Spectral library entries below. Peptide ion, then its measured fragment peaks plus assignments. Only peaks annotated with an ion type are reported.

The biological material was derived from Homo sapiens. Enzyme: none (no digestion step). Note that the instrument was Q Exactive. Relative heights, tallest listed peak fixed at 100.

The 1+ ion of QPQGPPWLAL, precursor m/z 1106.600
381.191 4 internal-PPW
438.212 2 internal-GPPW
491.225 16 b5-NH3
494.276 3 internal-PPWL
565.315 3 internal-PPWLA
588.278 4 b6-NH3
696.408 39 y6
753.430 9 y7
774.356 33 b7-NH3
791.385 2 b7
886.456 2 b8-H2O
887.438 22 b8-NH3
904.475 11 b8
957.500 2 b9-H2O
958.480 9 b9-NH3
975.505 7 b9
978.546 2 y9
1088.586 100 precursor-H2O
Confidence: 0.99

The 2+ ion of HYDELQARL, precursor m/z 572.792
132.101 2 y1
136.076 7 imm. Y
273.134 14 a2
301.129 15 b2
398.144 2 b3-H2O
487.294 2 y4
498.239 1 b8-H2O 2+
545.197 2 b4
600.382 2 y5
658.271 2 b5
729.423 7 y6
844.453 40 y7
1007.520 48 y8
1013.477 4 b8
1144.576 100 precursor
Confidence: 0.99

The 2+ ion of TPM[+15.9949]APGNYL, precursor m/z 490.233
132.102 33 y1
136.076 100 imm. Y
171.113 8 a2
199.108 5 b2
226.119 4 internal-APG
245.096 7 internal-PM[+15.9949]
269.124 10 internal-PGN
295.165 14 y2
316.132 9 internal-PM[+15.9949]A
346.142 12 b3
353.182 4 b4-CH4SO
389.185 6 a4
399.169 4 b4-H2O
417.180 48 b4
432.186 6 internal-PGNY
514.232 5 b5
546.252 4 y5-NH3
571.253 13 b6
584.249 5 internal-PM[+15.9949]APGN
621.299 11 b7-CH4SO
657.305 10 a7
667.287 12 b7-H2O
685.298 70 b7
784.364 5 b8-CH4SO
820.362 4 a8
831.331 6 b8-NH3
848.356 11 b8
Confidence: 0.99

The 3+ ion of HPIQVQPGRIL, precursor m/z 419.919
132.102 11 y1
228.135 1 internal-QV
235.119 9 b2
238.634 7 b4 2+
245.186 3 y2
311.183 4 internal-PGR
330.192 7 b3-H2O
339.202 4 internal-PIQ
348.202 5 b3
448.267 2 a4
458.250 8 b4-H2O
458.309 4 y4
476.261 36 b4
538.329 1 y5-NH3
547.337 3 a5
555.361 100 y5
575.329 17 b5
666.394 12 y6-NH3
683.419 3 y6
Confidence: 0.99